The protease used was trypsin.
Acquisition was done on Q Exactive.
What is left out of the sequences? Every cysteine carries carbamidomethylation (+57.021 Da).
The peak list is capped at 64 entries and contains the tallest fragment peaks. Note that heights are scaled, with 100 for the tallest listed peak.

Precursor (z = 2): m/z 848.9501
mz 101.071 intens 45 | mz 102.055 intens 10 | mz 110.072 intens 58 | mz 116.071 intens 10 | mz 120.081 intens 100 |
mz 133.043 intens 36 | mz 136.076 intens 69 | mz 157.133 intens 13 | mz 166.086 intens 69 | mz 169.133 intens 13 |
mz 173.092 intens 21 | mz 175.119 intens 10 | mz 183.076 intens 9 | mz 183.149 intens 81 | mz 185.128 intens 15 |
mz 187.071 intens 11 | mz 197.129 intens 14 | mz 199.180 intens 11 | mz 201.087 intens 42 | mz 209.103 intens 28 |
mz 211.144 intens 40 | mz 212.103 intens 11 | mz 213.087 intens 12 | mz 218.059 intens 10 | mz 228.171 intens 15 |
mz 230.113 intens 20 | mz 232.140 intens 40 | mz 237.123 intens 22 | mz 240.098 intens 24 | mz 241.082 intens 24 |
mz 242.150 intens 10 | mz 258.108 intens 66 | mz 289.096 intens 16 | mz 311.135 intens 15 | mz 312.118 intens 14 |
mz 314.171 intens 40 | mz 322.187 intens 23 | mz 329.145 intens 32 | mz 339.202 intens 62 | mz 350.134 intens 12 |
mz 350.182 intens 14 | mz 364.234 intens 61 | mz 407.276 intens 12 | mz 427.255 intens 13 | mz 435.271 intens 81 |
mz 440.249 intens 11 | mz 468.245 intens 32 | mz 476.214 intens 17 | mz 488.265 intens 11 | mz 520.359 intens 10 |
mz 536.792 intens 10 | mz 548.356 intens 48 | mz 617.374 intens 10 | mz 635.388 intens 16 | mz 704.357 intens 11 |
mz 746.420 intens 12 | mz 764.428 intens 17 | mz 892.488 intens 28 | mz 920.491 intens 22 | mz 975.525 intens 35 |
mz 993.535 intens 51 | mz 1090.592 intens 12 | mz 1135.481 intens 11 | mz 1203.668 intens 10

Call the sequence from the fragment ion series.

Charge 2+ and m/z 848.9501 put the neutral mass of the precursor at 1695.886 Da.

Beginning at water plus a proton (19.018), read the y ions from the C-terminus:
y1 166.086: +147.068 = F
y2 237.123: +71.037 = A
y? 704.357: +467.234 = residues not identified by this step
The whole peptide (MH+) lies 992.54 above the last y ion, matching residues not identified by this step

b ions read from the N-terminal end; the starting point is a proton (1.007):
b? 364.234: +363.227 = residues not identified by this step
b? 435.271: +71.037 = A
b? 548.356: +113.085 = L/I
b? 635.388: +87.032 = S
b? 764.428: +129.040 = E
b? 892.488: +128.060 = Q
b? 993.535: +101.047 = T
b? 1090.592: +97.057 = P
b? 1203.668: +113.076 = L/I

Between the cleavages of b 1203.668 and y 237.123, by the precursor mass: 257.11 = possibly A + W, or E + Q

Putting the steps together: [363.227 Da]ALSEQTPL[257.11 Da]AF. This is not a full sequence. L stands for leucine or isoleucine, which have the same mass.

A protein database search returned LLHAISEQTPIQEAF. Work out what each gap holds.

LLH accounts for the 363.227 gap (calc. 363.227).
QE accounts for the 257.11 gap (calc. 257.101).
The peptide's calculated mass is 1695.883 Da.

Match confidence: very strong
Ions assigned:
- y1, 166.086
- y2, 237.123
- y6, 704.357
- b3, 364.234
- b4, 435.271
- b5, 548.356
- b6, 635.388
- b7, 764.428
- b8, 892.488
- b9, 993.535
- b10, 1090.592
- b11, 1203.668
- y4-H2O, 476.214
- b6-H2O, 617.374
- b7-H2O, 746.420
- b9-H2O, 975.525
- b9-H2O²⁺, 488.265
- b10-H2O²⁺, 536.792
- a2, 199.180
- a4, 407.276
- a5, 520.359
- int. AI-CO, 157.133
- int. EA-CO, 173.092
- int. EA-H2O, 183.076
- int. PI-CO, 183.149
- int. AI, 185.128
- int. EA, 201.087
- int. HA, 209.103
- int. PI, 211.144
- int. QT-H2O, 212.103
- int. QT, 230.113
- int. EQ-H2O, 240.098
- int. IQ, 242.150
- int. EQ, 258.108
- int. QEA-H2O, 311.135
- int. LHA, 322.187
- int. QEA, 329.145
- int. PIQ, 339.202
- int. QTPI, 440.249
- int. PIQE, 468.245
- imm(Q), 101.071
- imm(E), 102.055
- imm(H), 110.072
- imm(F), 120.081